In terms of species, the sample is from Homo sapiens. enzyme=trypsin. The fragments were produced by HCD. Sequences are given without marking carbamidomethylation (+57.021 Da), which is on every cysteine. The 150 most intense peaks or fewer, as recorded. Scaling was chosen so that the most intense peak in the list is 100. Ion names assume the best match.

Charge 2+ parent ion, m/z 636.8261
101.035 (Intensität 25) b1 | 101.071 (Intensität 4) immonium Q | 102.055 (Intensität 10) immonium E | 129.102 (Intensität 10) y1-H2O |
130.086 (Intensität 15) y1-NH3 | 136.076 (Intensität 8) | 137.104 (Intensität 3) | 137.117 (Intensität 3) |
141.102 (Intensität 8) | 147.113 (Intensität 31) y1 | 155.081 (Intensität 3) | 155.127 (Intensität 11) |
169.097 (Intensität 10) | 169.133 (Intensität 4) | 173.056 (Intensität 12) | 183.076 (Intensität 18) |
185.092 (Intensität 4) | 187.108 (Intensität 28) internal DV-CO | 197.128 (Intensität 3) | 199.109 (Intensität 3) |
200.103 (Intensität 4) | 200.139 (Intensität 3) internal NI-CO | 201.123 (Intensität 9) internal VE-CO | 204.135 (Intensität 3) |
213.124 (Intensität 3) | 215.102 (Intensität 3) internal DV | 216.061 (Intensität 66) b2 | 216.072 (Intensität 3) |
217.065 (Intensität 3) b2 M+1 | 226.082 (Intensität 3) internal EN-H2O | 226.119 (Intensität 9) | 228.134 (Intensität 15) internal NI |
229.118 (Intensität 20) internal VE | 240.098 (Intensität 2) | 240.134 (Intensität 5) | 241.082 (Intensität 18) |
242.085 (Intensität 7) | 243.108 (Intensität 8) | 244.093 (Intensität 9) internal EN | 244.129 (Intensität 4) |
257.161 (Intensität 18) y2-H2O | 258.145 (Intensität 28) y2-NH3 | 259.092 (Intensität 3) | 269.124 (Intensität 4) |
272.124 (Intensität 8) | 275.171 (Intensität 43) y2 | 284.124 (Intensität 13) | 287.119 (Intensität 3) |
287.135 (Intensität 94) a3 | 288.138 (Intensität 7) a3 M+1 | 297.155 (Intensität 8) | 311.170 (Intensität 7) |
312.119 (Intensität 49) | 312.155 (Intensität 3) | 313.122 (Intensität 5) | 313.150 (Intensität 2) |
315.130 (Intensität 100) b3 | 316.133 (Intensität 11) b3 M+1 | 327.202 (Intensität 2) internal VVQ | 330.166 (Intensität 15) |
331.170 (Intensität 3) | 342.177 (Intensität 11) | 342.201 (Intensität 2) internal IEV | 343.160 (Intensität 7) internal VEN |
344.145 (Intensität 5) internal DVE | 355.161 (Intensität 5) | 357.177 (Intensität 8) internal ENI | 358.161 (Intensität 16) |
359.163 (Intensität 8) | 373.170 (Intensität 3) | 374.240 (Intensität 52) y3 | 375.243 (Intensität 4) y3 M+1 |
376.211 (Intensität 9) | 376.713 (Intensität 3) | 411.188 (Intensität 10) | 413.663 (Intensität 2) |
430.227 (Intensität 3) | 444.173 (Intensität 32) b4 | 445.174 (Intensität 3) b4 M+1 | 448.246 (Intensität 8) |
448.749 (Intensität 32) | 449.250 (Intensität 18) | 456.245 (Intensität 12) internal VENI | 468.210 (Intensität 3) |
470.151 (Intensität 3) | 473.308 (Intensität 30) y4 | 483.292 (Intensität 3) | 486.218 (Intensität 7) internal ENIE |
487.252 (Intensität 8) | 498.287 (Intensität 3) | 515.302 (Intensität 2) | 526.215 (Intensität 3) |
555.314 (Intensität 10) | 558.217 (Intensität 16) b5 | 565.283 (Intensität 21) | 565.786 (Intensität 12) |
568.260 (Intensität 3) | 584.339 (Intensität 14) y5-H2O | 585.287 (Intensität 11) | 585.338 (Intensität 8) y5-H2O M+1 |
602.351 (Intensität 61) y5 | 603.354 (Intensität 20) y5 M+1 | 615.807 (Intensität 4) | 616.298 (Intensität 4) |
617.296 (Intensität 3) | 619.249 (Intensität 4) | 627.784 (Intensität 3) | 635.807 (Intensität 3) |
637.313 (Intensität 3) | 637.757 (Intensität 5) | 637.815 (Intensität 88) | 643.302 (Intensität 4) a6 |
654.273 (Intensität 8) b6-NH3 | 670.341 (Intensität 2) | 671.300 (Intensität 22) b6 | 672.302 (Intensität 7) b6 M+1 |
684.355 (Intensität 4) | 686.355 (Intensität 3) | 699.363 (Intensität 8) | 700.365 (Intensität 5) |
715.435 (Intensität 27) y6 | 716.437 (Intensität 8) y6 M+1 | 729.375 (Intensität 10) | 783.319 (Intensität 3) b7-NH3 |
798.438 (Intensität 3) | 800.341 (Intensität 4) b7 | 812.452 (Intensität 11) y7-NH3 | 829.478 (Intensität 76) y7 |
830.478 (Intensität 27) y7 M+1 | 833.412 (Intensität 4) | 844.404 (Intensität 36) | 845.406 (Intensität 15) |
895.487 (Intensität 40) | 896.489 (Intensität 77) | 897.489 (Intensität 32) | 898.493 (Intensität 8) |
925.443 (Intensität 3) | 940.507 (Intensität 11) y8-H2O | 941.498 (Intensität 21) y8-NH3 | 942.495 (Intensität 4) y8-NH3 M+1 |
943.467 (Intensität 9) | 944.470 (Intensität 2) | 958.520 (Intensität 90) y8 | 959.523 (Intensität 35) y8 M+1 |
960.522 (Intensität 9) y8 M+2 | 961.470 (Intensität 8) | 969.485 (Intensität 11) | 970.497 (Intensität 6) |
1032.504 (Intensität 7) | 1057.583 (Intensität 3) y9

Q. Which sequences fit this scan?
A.
  (+43.01)-GDVENIEVVQK - 99%

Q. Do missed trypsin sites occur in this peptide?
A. None present.

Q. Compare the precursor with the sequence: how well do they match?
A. Error +1.5 ppm vs. calculated m/z 636.8251.

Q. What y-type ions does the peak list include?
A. y1, y2, y3, y4, y5, y6, y7, y8 and y9.

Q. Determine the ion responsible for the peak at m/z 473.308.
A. The ion observed at m/z 473.308 is y4. It represents the last 4 residues (VVQK), charge 1+.